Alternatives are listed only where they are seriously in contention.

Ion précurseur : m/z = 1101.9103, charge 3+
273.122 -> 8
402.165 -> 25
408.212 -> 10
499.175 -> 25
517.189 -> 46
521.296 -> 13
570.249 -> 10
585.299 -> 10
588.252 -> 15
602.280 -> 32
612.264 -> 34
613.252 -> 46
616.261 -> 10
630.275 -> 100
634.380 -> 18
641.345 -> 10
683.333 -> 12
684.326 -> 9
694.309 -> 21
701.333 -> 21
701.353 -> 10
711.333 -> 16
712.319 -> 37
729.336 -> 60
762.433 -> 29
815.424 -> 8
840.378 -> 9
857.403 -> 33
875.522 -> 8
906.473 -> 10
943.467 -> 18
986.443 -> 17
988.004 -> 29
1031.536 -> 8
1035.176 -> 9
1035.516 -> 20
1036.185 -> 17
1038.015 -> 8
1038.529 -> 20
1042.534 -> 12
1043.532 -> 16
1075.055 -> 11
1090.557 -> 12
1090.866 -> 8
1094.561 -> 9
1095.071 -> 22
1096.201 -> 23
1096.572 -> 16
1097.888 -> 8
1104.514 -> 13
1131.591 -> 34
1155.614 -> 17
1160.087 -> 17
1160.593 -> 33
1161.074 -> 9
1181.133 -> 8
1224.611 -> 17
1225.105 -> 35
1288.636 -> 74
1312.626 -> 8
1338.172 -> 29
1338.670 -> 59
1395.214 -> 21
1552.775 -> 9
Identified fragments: 408.212 y4 | 521.296 y5 +L | 634.380 y6 +I | 762.433 y7 +Q | 875.522 y8 +I | 988.004 y19++ | 1031.536 y20++ +S | 1075.055 y21++ +S | 1131.591 y22++ +L | 1181.133 y23++ +V | 588.252 b5 | 701.333 b6 +I | 943.467 b8 +LE | 1042.534 b9 +V | 1155.614 b10 +L | 701.353 y13-H2O++ | 570.249 b5-H2O | 683.333 b6-H2O | 1043.532 b9 isotope
Candidate peptides:
* EIEDTILEVLSSSAGNLLENETAIQILSSSK: probable
Modified residues: none
Monoisotopic mass: 3302.6981 Da
Precursor error: +3.3 ppm
Intensity explained: 22%
Bond coverage: 12 of 30
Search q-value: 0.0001
Neutral mass: 3302.709 Da
Stretches of unproven order: E1-T5, L7-E8, S13-A23, S28-K31
Probably mixed in: SNAEDIVQEMLTYLETADYTIREEMVLK, charge 3, m/z 1102.21; its peaks: 273.122 b3 | 402.165 b4 | 517.189 b5 | 630.275 b6 | 857.403 b8 | 986.443 b9

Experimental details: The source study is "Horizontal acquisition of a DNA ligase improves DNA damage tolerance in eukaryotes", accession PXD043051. The sample originates from Adineta vaga. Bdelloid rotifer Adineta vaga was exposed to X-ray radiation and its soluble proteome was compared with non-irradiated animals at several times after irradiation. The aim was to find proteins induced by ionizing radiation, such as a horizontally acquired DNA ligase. Sample details: material: whole animal soluble protein extract. Protease used: trypsin. MS/MS acquired on timsTOF Pro.